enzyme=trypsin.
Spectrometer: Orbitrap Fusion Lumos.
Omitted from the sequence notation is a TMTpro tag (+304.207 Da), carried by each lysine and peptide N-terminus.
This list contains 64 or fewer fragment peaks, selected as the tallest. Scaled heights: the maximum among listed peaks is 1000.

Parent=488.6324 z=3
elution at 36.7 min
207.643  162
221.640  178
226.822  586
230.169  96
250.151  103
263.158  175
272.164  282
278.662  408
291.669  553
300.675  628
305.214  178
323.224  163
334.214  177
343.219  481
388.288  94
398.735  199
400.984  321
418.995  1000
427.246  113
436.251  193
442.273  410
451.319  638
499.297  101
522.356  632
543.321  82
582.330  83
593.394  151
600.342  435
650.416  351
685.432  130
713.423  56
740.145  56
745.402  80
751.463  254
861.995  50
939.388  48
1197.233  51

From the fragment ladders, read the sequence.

The precursor appears at m/z 488.6324 with charge 3+; its neutral mass is 1462.875 Da.

Reading from the C-terminal end, the y series starts at water plus a proton (19.018):
y1 451.319: +432.301 = K(+304.21)
y2 522.356: +71.037 = A
y3 593.394: +71.038 = A
y4 650.416: +57.022 = G
y5 751.463: +101.047 = T
Whole peptide (MH+) minus the last y ion: 712.42 = an unassigned stretch

From the N-terminus, the b series, with one proton (1.007) as its origin:
b1 442.273: +441.266 = H with the terminal +304.21
b2 543.321: +101.048 = T
b3 600.342: +57.021 = G
b4 713.423: +113.081 = L/I

The peptide assignment is HTGITGAAK, for which the calculated mass is 1462.875 Da. These steps cannot tell L from I.

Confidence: high
Peak assignments: 221.640 is b1²⁺, 263.158 is b2-H2O²⁺, 272.164 is b2²⁺, 291.669 is b3-H2O²⁺, 300.675 is b3²⁺, 305.214 is cleaved tag, 398.735 is b5-H2O²⁺, 427.246 is b6-H2O²⁺, 436.251 is b6²⁺, 442.273 is b1, 451.319 is y1, 522.356 is y2, 543.321 is b2, 582.330 is b3-H2O, 593.394 is y3, 600.342 is b3, 650.416 is y4, 685.432 is a4, 713.423 is b4, 751.463 is y5